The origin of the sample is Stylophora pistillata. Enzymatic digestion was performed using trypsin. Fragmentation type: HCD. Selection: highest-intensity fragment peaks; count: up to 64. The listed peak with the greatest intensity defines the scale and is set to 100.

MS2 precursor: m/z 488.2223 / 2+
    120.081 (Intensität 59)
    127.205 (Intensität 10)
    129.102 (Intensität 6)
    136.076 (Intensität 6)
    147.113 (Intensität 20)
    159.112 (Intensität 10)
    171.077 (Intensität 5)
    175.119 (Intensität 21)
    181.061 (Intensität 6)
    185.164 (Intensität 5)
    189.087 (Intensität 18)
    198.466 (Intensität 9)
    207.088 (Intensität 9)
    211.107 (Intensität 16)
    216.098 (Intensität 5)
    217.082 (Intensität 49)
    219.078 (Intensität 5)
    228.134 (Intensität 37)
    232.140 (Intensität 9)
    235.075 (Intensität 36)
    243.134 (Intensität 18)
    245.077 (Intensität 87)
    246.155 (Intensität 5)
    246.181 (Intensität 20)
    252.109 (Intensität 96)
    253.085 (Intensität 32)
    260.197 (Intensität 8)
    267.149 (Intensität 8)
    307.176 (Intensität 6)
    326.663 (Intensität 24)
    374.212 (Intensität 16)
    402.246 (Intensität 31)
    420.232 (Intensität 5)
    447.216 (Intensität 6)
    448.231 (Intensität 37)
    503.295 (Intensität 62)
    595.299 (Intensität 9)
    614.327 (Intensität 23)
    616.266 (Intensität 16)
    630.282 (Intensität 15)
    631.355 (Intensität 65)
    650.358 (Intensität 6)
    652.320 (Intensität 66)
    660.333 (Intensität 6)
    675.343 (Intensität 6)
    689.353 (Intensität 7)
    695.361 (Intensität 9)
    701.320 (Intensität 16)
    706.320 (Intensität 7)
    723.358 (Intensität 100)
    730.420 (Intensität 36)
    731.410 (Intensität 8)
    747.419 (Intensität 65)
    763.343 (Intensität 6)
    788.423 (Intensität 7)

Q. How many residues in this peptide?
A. 9 amino acid residues.

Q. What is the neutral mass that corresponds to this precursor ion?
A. Multiplying (m/z − 1.00728) by 2 gives a neutral mass of 974.430 Da.

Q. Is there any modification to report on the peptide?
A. Yes, record oxidation on M8.

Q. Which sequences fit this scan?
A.
1. HNPVFGAM(ox)S [confident, 98%]

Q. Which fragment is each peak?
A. y(2) = 253.085, b(2) = 252.109, b(4) = 448.231, b(5) = 595.299, b(6) = 652.320, b(6)++ = 326.663, b(7) = 723.358, y(2)-CH4SO = 189.087, y(2)-H2O = 235.075, y(7)-CH4SO = 660.333, a(4) = 420.232, a(7) = 695.361, imm F = 120.081

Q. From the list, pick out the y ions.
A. y2.

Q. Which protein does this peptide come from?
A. Actin-related protein 3 (Actr3, A0A2B4SC49), residues 410 to 418.

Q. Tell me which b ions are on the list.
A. b2, b4, b5, b6 and b7.

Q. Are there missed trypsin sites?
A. Zero.